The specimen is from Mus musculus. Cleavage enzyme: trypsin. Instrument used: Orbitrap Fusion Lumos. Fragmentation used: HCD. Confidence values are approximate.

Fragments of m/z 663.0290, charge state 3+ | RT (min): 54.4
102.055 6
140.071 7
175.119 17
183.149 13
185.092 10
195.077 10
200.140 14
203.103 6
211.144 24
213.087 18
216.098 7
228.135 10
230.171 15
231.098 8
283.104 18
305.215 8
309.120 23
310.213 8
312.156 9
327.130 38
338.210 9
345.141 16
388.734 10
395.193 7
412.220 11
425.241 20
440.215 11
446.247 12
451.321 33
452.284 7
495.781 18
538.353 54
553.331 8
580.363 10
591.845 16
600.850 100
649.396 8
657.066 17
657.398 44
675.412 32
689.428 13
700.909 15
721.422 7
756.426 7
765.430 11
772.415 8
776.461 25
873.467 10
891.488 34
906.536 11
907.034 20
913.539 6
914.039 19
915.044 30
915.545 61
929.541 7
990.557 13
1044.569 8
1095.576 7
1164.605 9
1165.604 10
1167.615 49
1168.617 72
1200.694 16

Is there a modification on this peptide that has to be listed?
Modified: yes (a TMTpro tag on K15).

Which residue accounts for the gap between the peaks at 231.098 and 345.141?
It works out to 114.043, which fits asparagine (N) (residue mass 114.043).

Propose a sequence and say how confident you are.
1. ETNLESLPLVDTHSK[+304.2071] (confidence 99%)

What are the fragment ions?
y1 = 451.32, y2 = 538.35, y3 = 675.41, y3(2+) = 338.21, y4 = 776.46, y4(2+) = 388.73, y5 = 891.49, y5(2+) = 446.25, y6 = 990.56, y6(2+) = 495.78, y8 = 1200.69, y8(2+) = 600.85, y9(2+) = 657.40, y10(2+) = 700.91, y11(2+) = 765.43, b2 = 231.10, b3 = 345.14, y8-H2O(2+) = 591.85, y11-H2O(2+) = 756.43, b2-H2O = 213.09, b3-H2O = 327.13, b4-H2O = 440.22, a1 = 102.06, a2 = 203.10, internal LP-CO = 183.15, internal NL-CO = 200.14, internal LP = 211.14, internal TN = 216.10, internal NL = 228.14, internal PLV = 310.21, internal PLVD = 425.24, tag ion = 305.22

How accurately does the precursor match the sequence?
With a calculated m/z of 663.0271, the error comes to +2.9 ppm.

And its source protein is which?
Vimentin (Vim, P20152), residues 425 to 439.

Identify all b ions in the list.
b2 and b3.